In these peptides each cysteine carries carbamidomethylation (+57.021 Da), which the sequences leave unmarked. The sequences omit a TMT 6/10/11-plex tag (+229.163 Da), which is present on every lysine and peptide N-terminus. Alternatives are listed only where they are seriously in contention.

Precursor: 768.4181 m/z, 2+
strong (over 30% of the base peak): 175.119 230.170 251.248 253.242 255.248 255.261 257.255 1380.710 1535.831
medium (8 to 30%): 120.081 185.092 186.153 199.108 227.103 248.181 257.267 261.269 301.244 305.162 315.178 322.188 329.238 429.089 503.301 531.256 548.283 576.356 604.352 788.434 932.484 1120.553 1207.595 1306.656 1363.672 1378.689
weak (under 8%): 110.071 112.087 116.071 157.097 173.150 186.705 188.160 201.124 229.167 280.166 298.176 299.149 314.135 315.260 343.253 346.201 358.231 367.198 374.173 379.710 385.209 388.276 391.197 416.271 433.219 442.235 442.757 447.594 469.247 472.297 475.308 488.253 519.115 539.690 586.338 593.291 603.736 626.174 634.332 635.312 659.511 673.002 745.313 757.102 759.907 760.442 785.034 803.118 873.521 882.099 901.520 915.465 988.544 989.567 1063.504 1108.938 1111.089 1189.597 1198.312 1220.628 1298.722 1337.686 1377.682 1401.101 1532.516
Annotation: 230.170 = intact tag, 1535.831 = precursor, 175.119 = y1, 322.188 = y2, 301.244 = a1, 604.352 = b4, 788.434 = b6, 329.238 = b1, 932.484 = y8, 531.256 = y4-NH3, 1207.595 = y11, 305.162 = y2-NH3, 503.301 = b3, 1120.553 = y10, 548.283 = y4, 576.356 = a4, 120.081 = Imm-F, 635.312 = y5, 416.271 = b2, 475.308 = a3, 280.166 = internal PSL-H2O, 873.521 = a7, 760.442 = a6, 586.338 = b4-H2O, 901.520 = b7, 112.087 = Imm-R-NH3, 385.209 = internal PSLS, 759.907 = precursor-NH3 2+, 388.276 = a2, 988.544 = b8, 915.465 = y8-NH3, 314.135 = internal SPE, 298.176 = internal PSL, 374.173 = internal PEF, 433.219 = y3-H2O
Best candidate: VSSTPSLSPEFR (high, 99%)
Modified residues: only the fixed ones; Elemental formula: C65[13C]4H111N16[15N]O22; Bond coverage: 9 of 11; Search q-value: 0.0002; Measured neutral mass: 1534.822 Da; Order not shown by the fragments: P5-S6, P9-E10

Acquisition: Derived from Cyprinodon variegatus. Liver proteins extracted in urea/thiourea/CHAPS by sonication, acetone precipitated, trypsin digested, TMT10-plex labelled, pooled, high-pH reversed-phase fractionated into 8 fractions; nanoLC (EASY-nLC) ESI-MS/MS on LTQ Orbitrap Elite. The sample: run type: fraction series; material: liver; sex: male; TMT mix: 5 ethinyl estradiol 100 ng/L pools and 5 solvent control (DMSO) pools; time: 7 days exposure. Protein digestion was performed with trypsin. The instrument used was LTQ Orbitrap Elite.